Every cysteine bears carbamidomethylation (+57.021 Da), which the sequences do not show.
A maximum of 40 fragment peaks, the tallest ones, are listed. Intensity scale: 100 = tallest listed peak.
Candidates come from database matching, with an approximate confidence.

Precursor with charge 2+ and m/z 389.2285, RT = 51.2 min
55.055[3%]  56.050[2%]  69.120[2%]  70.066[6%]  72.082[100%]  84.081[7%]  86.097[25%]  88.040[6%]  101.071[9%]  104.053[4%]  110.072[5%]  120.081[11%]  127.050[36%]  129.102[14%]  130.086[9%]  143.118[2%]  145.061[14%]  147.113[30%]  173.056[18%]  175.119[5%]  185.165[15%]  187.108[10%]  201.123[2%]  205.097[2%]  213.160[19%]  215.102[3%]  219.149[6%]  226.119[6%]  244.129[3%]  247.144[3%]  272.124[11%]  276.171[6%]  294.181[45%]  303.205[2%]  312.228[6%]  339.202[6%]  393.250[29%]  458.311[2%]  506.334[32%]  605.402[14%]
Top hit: GDVIVFK
Probability: 99%
Precursor error: -1.0 ppm
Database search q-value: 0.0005
Observed mass: 776.442 Da
Interpreted peaks: 72.082 imm(V) | 84.081 imm(K-NH3) | 86.097 imm(L/I) | 88.040 imm(D) | 120.081 imm(F) | 129.102 y1-H2O | 130.086 y1-NH3 | 145.061 a2 | 147.113 y1 | 173.056 b2 | 185.165 int VI-CO | 187.108 int DV-CO | 213.160 int VI | 215.102 int DV | 219.149 int VF-CO | 244.129 a3 | 247.144 int VF | 272.124 b3 | 276.171 y2-H2O | 294.181 y2 | 303.205 y5^2 | 312.228 int VIV | 393.250 y3 | 506.334 y4 | 605.402 y5

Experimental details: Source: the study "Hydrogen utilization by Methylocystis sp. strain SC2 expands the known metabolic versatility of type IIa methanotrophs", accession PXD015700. The biological material was derived from Methylocystis hydrogenophila. Experimental condition: strain: SC2; material: cells. Digested with trypsin. Mass spectrometer used: Q Exactive.